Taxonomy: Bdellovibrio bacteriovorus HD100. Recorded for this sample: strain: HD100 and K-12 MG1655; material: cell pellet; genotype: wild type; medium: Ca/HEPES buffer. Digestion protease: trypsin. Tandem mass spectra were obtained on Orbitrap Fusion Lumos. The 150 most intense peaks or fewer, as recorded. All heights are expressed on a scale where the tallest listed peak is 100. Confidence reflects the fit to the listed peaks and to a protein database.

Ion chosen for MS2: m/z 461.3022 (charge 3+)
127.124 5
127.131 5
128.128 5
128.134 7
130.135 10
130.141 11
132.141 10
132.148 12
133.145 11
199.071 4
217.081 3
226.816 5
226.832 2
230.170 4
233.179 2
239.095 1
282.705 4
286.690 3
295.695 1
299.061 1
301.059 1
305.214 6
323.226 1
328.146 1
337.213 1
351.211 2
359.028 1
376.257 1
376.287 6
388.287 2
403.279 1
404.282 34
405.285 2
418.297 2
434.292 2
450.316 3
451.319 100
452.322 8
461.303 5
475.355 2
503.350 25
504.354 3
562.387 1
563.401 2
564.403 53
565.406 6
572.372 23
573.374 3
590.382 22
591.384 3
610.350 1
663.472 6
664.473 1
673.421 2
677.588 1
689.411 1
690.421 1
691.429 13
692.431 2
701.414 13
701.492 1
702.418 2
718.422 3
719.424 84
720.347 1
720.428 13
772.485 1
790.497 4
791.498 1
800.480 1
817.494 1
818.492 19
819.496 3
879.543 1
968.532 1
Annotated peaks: tag reporter at 127.124, tag reporter at 127.131, tag reporter at 128.128, tag reporter at 128.134, tag reporter at 130.135, tag reporter at 130.141, tag reporter at 132.141, tag reporter at 132.148, tag reporter at 133.145, internal SE-H2O at 199.071, internal SE at 217.081, y2^2+ at 282.705, cleaved tag at 305.214, a1 at 376.287, b1 at 404.282, b1 13C at 405.285, y1-NH3 at 434.292, y1 at 451.319, y1 13C at 452.322, p^3+ at 461.303, a2 at 475.355, b2 at 503.350, b2 13C at 504.354, a3 at 562.387, y2 at 564.403, y2 13C at 565.406, b3-H2O at 572.372, b3-H2O 13C at 573.374, b3 at 590.382, b3 13C at 591.384, y3 at 663.472, y3 13C at 664.473, a4 at 691.429, a4 13C at 692.431, b4-H2O at 701.414, b4-H2O 13C at 702.418, b4 at 719.424, b4 13C at 720.428, a5 at 790.497, a5 13C at 791.498, b5-H2O at 800.480, b5 at 818.492, b5 13C at 819.496, y5 at 879.543
First choice: [+304.2071]-VVSEVIK[+304.2071]
Est. probability: 0.99
Next best: none close
Modified residues: a TMTpro tag on the N-terminus and a TMTpro tag on K7; Chemical formula: C51[13C]14H114N10[15N]4O17; Explained intensity: 92%; Cleavages seen: 6 of 6; Protein's organism: Bdellovibrio bacteriovorus; Observed mass: 1380.885 Da; Order not fixed by the main ion series: none